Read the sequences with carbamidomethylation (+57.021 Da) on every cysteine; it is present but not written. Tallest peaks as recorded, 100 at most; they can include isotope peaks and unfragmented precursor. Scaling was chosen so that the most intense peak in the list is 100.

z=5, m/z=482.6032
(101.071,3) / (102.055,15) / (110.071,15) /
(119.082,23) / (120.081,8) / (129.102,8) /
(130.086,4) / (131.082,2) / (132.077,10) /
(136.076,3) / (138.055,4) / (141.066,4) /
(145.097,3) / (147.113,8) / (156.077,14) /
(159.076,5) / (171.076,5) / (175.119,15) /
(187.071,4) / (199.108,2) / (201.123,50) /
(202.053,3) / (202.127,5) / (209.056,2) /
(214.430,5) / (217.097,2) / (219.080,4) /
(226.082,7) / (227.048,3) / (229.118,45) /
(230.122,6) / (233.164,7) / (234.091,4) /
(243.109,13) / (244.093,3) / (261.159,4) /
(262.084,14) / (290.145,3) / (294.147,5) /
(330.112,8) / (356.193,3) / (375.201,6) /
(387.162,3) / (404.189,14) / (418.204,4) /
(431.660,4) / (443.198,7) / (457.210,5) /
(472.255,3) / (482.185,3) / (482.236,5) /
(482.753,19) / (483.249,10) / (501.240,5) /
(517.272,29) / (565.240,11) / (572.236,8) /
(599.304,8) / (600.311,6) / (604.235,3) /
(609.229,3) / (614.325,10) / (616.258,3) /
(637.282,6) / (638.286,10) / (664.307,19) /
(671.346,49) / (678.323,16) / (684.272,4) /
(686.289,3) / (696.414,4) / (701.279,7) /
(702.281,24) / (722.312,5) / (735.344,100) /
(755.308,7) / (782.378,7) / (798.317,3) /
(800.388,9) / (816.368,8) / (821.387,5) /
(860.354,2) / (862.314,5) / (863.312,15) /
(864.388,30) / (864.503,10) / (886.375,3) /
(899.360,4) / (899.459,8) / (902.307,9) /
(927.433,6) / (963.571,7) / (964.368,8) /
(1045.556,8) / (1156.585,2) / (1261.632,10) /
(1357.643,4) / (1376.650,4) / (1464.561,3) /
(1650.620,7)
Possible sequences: {"IFNPEGTDAEQHSHDDGHHEH": "good"}
Mods: none; Chemical formula: C100H137N33O38; Monoisotopic mass: 2407.9802 Da; Backbone bonds with an ion: 8 of 20; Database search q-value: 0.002; From protein: Fetuin-B (fetub.L, A0A1L8GA27); Location: 260-280; Protein's organism: Xenopus laevis; Cleavage: one end was not made by the enzyme; Residues the ladder does not order: I1-F2, E5-T7, D8-A9, E10-Q11, H12-D16, G17-E20
Assigned peaks:
| m/z | ion |
|---|---|
| 101.071 | imm. Q |
| 102.055 | imm. E |
| 110.071 | imm. H |
| 120.081 | imm. F |
| 156.077 | y1 |
| 233.164 | a2 |
| 261.159 | b2 |
| 375.201 | b3 |
| 472.255 | b4 |
| 604.235 | y10++ |
| 616.258 | y5 |
| 1464.561 | y12 |
| 1650.620 | y14 |

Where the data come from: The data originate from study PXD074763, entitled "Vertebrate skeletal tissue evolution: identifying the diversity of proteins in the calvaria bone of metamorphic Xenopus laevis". This sample is of Xenopus laevis origin. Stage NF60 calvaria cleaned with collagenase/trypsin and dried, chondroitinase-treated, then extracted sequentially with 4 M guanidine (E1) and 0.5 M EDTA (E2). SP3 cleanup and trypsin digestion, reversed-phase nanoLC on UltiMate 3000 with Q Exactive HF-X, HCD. Conditions of this sample: material: calvaria bone (frontoparietal); time: stage NF60 (metamorphic tadpole). Digestion: trypsin. Data acquired on Q Exactive HF-X. Note that fragments of known charge are reported as if singly charged.